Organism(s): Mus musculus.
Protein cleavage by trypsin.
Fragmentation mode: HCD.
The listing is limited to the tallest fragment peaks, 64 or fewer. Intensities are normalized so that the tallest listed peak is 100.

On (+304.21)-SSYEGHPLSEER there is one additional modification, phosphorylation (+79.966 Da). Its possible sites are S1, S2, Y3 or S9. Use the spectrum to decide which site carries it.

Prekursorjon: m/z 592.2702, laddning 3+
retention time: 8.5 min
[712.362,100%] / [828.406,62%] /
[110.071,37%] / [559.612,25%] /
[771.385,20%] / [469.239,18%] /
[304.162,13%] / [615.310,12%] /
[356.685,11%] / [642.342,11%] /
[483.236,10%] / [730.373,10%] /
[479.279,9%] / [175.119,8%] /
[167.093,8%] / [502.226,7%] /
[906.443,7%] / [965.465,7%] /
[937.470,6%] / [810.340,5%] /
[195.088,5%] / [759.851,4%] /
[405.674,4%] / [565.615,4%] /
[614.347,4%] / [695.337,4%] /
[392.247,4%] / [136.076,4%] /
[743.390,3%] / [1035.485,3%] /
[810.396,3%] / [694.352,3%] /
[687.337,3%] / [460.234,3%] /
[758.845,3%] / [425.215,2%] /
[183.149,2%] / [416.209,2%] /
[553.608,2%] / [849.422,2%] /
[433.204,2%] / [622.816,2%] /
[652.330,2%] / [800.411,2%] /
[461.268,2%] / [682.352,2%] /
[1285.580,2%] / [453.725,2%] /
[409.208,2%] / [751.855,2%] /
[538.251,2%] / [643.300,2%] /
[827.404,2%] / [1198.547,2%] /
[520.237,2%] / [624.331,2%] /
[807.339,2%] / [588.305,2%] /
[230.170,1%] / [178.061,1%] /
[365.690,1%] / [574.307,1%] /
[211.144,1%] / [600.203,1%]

S9 accounts for b3 at 642.342, b4 at 771.385 and b5 at 828.406, which Y3 cannot do. Placement on S9 fits b3 at 642.342, b4 at 771.385 and b5 at 828.406; placement on S2 does not. Localization to S9 is in line with b3 at 642.342, b4 at 771.385 and b5 at 828.406; localization to S1 is not. Position of the modification: S9. Written out: (+304.21)-SSYEGHPLS(+79.97)EER.

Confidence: secure, 99%
Assignments: 175.119 y1 | 304.162 y2 | 433.204 y3 | 600.203 y4 | 810.340 y6 | 405.674 y6++ | 392.247 b1 | 479.279 b2 | 642.342 b3 | 771.385 b4 | 828.406 b5 | 965.465 b6 | 483.236 b6++ | 588.305 b8++ | 502.226 y4-H3PO4 | 615.310 y5-H3PO4 | 712.362 y6-H3PO4 | 356.685 y6-H3PO4++ | 849.422 y7-H3PO4 | 425.215 y7-H3PO4++ | 906.443 y8-H3PO4 | 453.725 y8-H3PO4++ | 1035.485 y9-H3PO4 | 1198.547 y10-H3PO4 | 1285.580 y11-H3PO4 | 643.300 y11-H3PO4++ | 461.268 b2-H2O | 624.331 b3-H2O | 810.396 b5-H2O | 622.816 b9-H3PO4++ | 687.337 b10-H3PO4++ | 751.855 b11-H3PO4++ | 614.347 a3 | 743.390 a4 | 800.411 a5 | 937.470 a6 | 559.612 precursor-H3PO4+++ | 167.093 int GH-CO | 183.149 int PL-CO | 195.088 int GH | 211.144 int PL | 110.071 imm H | 136.076 imm Y